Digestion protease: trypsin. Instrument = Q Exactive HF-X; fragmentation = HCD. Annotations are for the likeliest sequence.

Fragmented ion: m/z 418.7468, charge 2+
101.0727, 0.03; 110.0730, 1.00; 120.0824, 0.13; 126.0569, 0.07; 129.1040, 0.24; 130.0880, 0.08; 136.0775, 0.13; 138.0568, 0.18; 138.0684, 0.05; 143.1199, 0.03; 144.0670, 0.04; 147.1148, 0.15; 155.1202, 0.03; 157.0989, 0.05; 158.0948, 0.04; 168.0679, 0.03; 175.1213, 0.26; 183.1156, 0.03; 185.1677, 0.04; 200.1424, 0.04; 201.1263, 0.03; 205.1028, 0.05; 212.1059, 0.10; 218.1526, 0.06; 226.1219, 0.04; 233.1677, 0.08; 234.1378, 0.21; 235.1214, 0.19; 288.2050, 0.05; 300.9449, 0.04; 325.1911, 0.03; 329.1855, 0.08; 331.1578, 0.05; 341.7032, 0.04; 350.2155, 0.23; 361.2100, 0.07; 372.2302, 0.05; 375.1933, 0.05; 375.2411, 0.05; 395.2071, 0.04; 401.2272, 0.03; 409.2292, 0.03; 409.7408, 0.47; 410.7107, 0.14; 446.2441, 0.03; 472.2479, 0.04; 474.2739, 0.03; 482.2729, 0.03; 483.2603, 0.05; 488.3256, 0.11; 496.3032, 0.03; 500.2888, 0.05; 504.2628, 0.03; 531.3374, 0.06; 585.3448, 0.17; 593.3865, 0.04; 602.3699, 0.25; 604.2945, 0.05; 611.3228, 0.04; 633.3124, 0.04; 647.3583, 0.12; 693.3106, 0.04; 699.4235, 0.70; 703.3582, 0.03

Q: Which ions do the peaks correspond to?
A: 175.12 y1 +R; 288.21 y2 +I; 375.24 y3 +S; 488.33 y4 +I; 602.37 y5 +N; 699.42 y6 +P; 350.22 y6^2; 235.12 b2 +HP; 158.09 y1-NH3; 585.34 y5-NH3; 341.70 y6-NH3^2; 331.16 b3-H2O; 409.74 parent-H2O^2; 183.12 internal IS-H2O; 201.13 internal IS; 212.11 internal PN; 325.19 internal PNI; 110.07 Imm-H

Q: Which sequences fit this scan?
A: HPNISIR (99%)

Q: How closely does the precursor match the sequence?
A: The calculated value is m/z 418.7405, and the resulting error is +15.1 ppm.